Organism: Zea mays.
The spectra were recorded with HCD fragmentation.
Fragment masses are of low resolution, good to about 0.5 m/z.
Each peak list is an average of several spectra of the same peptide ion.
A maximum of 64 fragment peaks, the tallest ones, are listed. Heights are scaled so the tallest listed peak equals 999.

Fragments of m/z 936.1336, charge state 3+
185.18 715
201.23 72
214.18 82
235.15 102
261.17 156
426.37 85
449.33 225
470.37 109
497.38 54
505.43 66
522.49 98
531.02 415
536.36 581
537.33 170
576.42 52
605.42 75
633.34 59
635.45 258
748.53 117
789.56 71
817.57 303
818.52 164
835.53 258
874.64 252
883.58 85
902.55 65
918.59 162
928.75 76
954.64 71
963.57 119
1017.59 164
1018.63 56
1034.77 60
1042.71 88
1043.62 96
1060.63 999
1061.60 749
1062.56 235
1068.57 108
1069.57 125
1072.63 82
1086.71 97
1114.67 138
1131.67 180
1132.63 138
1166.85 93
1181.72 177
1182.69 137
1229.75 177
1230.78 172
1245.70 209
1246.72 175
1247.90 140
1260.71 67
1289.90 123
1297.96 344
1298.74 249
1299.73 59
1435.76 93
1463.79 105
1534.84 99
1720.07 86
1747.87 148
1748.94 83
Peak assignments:
mz,ion
261.17,y2
449.33,y4
536.36,y5
635.45,y6
748.53,y7
835.53,y8
963.57,y9
1060.63,y10
531.02,y10²⁺
1131.67,y11
1245.70,y12
1166.85,y22²⁺
1297.96,y24²⁺
817.57,b7
1114.67,b10
1229.75,b11
1042.71,y10-H2O
1043.62,y10-NH3
185.18,a2
576.42,a5
1086.71,b20²⁺ or a10
537.33,y5 isotope
1061.60,y10 isotope
1132.63,y11 isotope
1230.78,b11 isotope
1246.72,y12 isotope
Best match: VIVYEGRPSIDC[+57.0215]TANAPQSLVSGMNK (very strong, 99%)
Mods: carbamidomethylation on C12
Explained intensity: 63%